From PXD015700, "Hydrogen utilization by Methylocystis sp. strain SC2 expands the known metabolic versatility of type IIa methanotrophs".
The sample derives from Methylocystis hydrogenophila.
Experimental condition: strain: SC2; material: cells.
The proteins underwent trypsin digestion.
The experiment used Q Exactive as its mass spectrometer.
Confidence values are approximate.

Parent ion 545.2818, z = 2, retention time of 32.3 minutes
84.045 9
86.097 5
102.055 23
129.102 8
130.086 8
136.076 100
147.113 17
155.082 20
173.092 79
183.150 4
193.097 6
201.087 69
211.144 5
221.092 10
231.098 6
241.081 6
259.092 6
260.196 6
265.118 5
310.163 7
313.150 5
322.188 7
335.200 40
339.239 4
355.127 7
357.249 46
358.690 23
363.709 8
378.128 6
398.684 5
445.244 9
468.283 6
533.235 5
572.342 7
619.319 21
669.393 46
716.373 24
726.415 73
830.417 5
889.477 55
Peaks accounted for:
147.113 → y1
260.196 → y2
357.249 → y3
572.342 → y5
669.393 → y6
335.200 → y6++
726.415 → y7
363.709 → y7++
889.477 → y8
445.244 → y8++
201.087 → b2
129.102 → y1-H2O
130.086 → y1-NH3
339.239 → y3-H2O
468.283 → y4-NH3
173.092 → a2
155.082 → int(GP)
183.150 → int(PL-CO)
193.097 → int(YG-CO)
211.144 → int(PL)
221.092 → int(YG)
313.150 → int(PSQ)
84.045 → immonium E-H2O
86.097 → immonium L/I
102.055 → immonium E
136.076 → immonium Y
Match: AEYGPSQPLK
Estimated confidence: 0.99
Next best: none close
Chemical formula: C49H76N12O16 | Calculated monoisotopic mass: 1088.5502 Da | Error: -1.1 ppm | Stretches of unproven order: A1-E2, S6-Q7